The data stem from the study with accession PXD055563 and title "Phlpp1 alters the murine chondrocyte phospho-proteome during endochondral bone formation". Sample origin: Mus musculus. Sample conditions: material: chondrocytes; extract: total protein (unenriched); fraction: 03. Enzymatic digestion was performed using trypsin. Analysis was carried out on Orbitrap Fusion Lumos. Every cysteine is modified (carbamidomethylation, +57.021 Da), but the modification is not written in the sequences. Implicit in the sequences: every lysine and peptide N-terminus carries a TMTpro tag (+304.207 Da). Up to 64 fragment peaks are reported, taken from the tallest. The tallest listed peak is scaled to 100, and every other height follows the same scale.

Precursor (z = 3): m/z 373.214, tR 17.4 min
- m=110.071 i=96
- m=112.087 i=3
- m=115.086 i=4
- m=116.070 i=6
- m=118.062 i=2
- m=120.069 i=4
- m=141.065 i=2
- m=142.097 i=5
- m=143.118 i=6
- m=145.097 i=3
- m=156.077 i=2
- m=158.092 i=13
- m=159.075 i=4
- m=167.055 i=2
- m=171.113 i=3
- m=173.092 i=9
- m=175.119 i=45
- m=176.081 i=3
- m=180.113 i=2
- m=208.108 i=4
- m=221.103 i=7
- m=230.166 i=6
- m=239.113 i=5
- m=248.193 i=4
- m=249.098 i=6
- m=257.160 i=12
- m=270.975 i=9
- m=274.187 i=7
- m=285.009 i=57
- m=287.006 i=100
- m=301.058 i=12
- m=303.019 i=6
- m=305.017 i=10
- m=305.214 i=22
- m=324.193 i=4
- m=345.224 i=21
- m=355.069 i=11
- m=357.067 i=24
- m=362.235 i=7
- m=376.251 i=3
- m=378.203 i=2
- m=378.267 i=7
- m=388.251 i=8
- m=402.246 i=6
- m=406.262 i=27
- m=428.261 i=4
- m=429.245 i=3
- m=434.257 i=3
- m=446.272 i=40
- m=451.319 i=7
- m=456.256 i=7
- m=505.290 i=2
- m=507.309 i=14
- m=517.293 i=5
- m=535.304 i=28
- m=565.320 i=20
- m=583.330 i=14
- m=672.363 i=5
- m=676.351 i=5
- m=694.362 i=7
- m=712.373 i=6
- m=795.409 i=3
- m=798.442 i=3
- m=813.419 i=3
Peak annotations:
175.119,y1
274.187,y2
345.224,y3
446.272,y4
583.330,y5
712.373,y6
406.262,b1
535.304,b2
672.363,b3
158.092,y1-NH3
257.160,y2-NH3
428.261,y4-H2O
429.245,y4-NH3
565.320,y5-H2O
694.362,y6-H2O
517.293,b2-H2O
378.203,b4-H2O^2
378.267,a1
507.309,a2
143.118,int AV-CO
145.097,int TA-CO
171.113,int AV
173.092,int TA
221.103,int HT-H2O
239.113,int HT
110.071,immonium H
112.087,immonium R-NH3
305.214,intact tag
Best match: TEHTAVR
Probability correct: 0.99
PTMs: only the fixed ones
Formula: C41[13C]7H81N13[15N]2O15
Monoisotopic mass: 1116.6212 Da
Matched intensity: 56%
Bonds covered: 6 of 6
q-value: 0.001
Taxon: Mus musculus